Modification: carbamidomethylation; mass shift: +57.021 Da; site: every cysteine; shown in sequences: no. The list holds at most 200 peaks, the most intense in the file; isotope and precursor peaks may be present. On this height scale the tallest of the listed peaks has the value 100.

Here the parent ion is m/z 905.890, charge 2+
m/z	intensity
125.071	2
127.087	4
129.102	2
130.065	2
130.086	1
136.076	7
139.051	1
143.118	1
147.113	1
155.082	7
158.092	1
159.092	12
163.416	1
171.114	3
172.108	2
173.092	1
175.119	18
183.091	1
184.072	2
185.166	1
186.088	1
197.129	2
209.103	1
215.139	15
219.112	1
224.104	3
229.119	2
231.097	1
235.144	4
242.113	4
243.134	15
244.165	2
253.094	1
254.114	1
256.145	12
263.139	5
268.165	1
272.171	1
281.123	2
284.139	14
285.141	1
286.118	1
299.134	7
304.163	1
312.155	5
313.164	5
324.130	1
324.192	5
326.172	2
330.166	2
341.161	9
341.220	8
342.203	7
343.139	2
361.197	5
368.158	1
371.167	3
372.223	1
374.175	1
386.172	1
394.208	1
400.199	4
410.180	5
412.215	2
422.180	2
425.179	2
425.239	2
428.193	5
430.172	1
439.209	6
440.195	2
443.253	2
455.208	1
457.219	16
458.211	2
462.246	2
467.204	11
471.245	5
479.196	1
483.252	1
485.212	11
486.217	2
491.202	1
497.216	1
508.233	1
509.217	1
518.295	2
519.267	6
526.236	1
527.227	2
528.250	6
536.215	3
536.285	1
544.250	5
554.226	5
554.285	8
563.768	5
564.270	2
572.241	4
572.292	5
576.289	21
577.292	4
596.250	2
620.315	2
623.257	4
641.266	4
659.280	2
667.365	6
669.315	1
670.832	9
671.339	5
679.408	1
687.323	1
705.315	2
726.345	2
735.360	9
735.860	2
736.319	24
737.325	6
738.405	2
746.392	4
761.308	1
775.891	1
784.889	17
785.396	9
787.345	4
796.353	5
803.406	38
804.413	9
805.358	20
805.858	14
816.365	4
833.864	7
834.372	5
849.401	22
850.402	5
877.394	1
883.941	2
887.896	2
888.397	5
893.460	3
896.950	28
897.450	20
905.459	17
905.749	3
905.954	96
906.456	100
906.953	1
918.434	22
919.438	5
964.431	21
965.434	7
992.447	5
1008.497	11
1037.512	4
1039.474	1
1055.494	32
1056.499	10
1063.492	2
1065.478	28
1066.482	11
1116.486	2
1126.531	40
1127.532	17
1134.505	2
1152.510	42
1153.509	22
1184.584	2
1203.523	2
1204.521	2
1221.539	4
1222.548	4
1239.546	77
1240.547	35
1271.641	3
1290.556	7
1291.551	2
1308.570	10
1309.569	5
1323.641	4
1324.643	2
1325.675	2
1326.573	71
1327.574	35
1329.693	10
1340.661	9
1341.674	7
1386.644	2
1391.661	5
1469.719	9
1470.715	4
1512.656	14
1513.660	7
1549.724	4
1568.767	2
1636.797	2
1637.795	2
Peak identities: 175.119 -> y1 +R | 361.197 -> y2 +W | 462.246 -> y3 +T | 519.267 -> y4 +G | 576.289 -> y5 +G | 736.319 -> y6 +C | 849.401 -> y7 +L | 964.431 -> y8 +D | 1065.478 -> y9 +T | 1152.510 -> y10 +S | 1239.546 -> y11 +S | 1326.573 -> y12 +S | 1512.656 -> y13 +W | 805.358 -> y14++ +P | 833.864 -> y15++ +G | 299.134 -> b4 | 485.212 -> b5 +W | 572.241 -> b6 +S | 659.280 -> b7 +S | 158.092 -> y1-NH3 | 1134.505 -> y10-H2O | 1221.539 -> y11-H2O | 1308.570 -> y12-H2O | 796.353 -> y14-H2O++ | 184.072 -> b3-H2O | 281.123 -> b4-H2O | 467.204 -> b5-H2O | 641.266 -> b7-H2O | 457.219 -> a5 | 544.250 -> a6 | 127.087 -> internal GP-CO | 155.082 -> internal GP | 224.104 -> internal SGP-H2O | 229.119 -> internal DL | 242.113 -> internal SGP | 256.145 -> internal PW-CO | 284.139 -> internal PW | 312.155 -> internal TDL-H2O | 330.166 -> internal TDL | 341.161 -> internal GPW | 428.193 -> internal SGPW | 159.092 -> imm. W | 285.141 -> internal PW M+1 | 486.217 -> b5 M+1 | 577.292 -> y5 M+1 | 737.325 -> y6 M+1 | 805.858 -> y14++ M+1 | 834.372 -> y15++ M+1 | 850.402 -> y7 M+1 | 965.434 -> y8 M+1 | 1066.482 -> y9 M+1 | 1153.509 -> y10 M+1 | 1222.548 -> y11-H2O M+1 | 1240.547 -> y11 M+1 | 1309.569 -> y12-H2O M+1 | 1327.574 -> y12 M+1 | 1513.660 -> y13 M+1
Candidates, best first:
#1 GSGPWSSSTDLCGGTWR [0.99]
Theoretical neutral mass: 1809.7740 Da
Matched intensity: 45%
Observed mass: 1809.765 Da
Order not fixed by the main ion series: G1-S2
Probably mixed in: EIVETIAHDGPMTLER (2+), giving 243.134 -> b2 | 304.163 -> y2 | 342.203 -> b3 | 471.245 -> b4 | 518.295 -> y4 | 572.292 -> b5 | 803.406 -> y7 | 918.434 -> y8 | 1008.497 -> b9 | 1055.494 -> y9 | 1126.531 -> y10 | 1340.661 -> y12 | 1568.767 -> y14 | 1636.797 -> b15

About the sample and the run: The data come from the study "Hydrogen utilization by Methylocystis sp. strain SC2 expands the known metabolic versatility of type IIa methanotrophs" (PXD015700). The sample material stems from Methylocystis hydrogenophila. Sample details: strain: SC2; material: cells. The enzyme used for digestion was trypsin. Data were collected on Q Exactive.